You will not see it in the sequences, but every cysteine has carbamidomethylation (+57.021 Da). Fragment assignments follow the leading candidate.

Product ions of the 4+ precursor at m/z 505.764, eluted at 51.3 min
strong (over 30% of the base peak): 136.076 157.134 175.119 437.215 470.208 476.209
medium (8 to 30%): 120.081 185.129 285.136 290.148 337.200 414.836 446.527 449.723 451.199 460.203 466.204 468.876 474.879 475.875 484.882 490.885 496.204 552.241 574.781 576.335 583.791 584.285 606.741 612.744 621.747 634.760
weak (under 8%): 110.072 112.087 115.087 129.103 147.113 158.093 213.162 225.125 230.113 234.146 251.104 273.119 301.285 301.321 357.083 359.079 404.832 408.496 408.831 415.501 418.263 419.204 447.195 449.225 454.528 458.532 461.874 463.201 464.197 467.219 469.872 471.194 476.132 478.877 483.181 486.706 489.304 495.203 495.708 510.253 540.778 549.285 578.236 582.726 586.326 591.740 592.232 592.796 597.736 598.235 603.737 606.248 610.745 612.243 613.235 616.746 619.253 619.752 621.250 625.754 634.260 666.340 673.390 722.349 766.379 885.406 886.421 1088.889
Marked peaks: 147.113 -> y1, 234.146 -> y2, 418.263 -> y4, 489.304 -> y5, 576.335 -> y6, 673.390 -> y7, 337.200 -> y7^2, 285.136 -> b2, 449.225 -> b7^2, 549.285 -> b9^2, 592.796 -> b10^2, 766.379 -> b13^2, 129.103 -> y1-18, 583.791 -> b10-18^2, 584.285 -> b10-17^2, 110.072 -> H immonium, 112.087 -> R-17 immonium, 120.081 -> F immonium, 136.076 -> Y immonium
Top hit: FHVDRNQLSSYPSAALSK, 99%
PTMs: none
Elemental formula: C89H138N26O28
Intensity explained: 18%
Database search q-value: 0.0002
Neutral mass: 2019.027 Da
Order not shown by the fragments: F1-H2, V3-Q7, L8-S9, A15-L16

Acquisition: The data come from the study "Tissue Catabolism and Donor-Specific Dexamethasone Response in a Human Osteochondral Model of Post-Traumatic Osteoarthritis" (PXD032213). The sample material stems from Homo sapiens. The sample: material: articular cartilage; clinical group: normal (Collins grade 0-1); treatment: no treatment; time: 21 days culture; medium: low-glucose phenol red-free DMEM. The digesting enzyme was trypsin. Peptides were fragmented with HCD and the spectra were recorded on Q Exactive HF-X.